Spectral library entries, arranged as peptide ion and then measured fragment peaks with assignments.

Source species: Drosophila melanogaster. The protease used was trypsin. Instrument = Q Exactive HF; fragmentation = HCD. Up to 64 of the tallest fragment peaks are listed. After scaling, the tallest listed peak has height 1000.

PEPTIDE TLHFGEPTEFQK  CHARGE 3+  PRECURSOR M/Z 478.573
102.056=374 imm. E
108.743=126
110.072=1000 imm. H
120.081=856 imm. F
124.039=118
129.103=706 y1-H2O
130.087=412 y1-NH3
136.076=595
147.113=706 y1
159.114=146
164.725=147
171.113=267 int. PT-CO
173.094=120
175.119=212
181.097=203 int. PT-H2O
183.113=211
187.108=162
187.144=493 a2
199.109=138 int. PT
200.140=224
201.124=141
215.139=189 b2
228.238=129
237.124=225
240.135=133
243.135=143
251.149=277 int. LH
258.145=319 y2-NH3
261.157=184
262.140=335
275.172=129 y2
276.135=192 int. FQ
283.146=221
285.134=172 int. HF
303.455=421
303.500=733
329.173=151
352.197=576 b3
375.195=242 y6^2+
422.240=361 y3
427.265=193
452.249=118
469.790=262
471.200=391 int. HFGE
484.327=233
487.328=237
533.275=167 y4-H2O
551.282=449 y4
556.286=303 b5
565.340=152
586.825=184
587.343=230
631.285=133
647.317=249
652.330=575 y5
657.339=485 a6
658.333=156
662.319=160
685.333=717 b6
729.451=238
731.371=210 y6-H2O
749.380=464 y6
750.370=151
852.268=134
Reliability: very strong, 99%

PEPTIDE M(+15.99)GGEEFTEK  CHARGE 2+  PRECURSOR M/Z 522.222
74.061=605 imm. T
84.082=265 imm. K-NH3
85.911=157
86.097=740
102.055=277 imm. E
123.712=244
129.103=311 y1-H2O
147.113=400 y1
164.700=180
182.339=168
187.072=243
193.299=154
205.065=338 b2
218.109=371
218.131=187
258.144=213 y2-H2O
276.157=202 y2
277.122=159
277.157=251
282.150=144
303.486=611
371.189=545
371.691=794
372.186=252
377.205=367 y3
490.223=1000 parent-CH4SO^2+
524.274=614 y4
570.048=177
645.322=561
704.283=159
741.376=259
742.376=579
839.380=317 y7
896.395=584 y8
906.393=503
1054.829=178
Reliability: very strong, 99%

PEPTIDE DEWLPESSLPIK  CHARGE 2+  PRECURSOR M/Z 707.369
102.056=42 imm. E
108.740=54
110.071=52
129.102=57 y1-H2O
142.029=44
147.113=102 y1
159.092=661 imm. W
164.723=56
173.129=77 int. SL-CO
183.150=78
185.165=82
201.124=64 int. SL
217.082=62 a2
220.522=38
227.102=64 int. PE
245.077=119 b2
272.176=60
303.497=227
357.250=254 y3
385.146=43
413.144=55 b3-H2O
431.158=372 b3
481.167=42
544.240=54 b4
568.858=46
644.404=63 y6
723.367=43
815.613=46
819.411=63
870.313=87
870.494=1000 y8
907.499=53
983.577=194 y9
1006.570=62
1016.474=53
1169.668=57 y10
1182.391=49
1200.577=60
1293.472=51
Reliability: very strong, 99%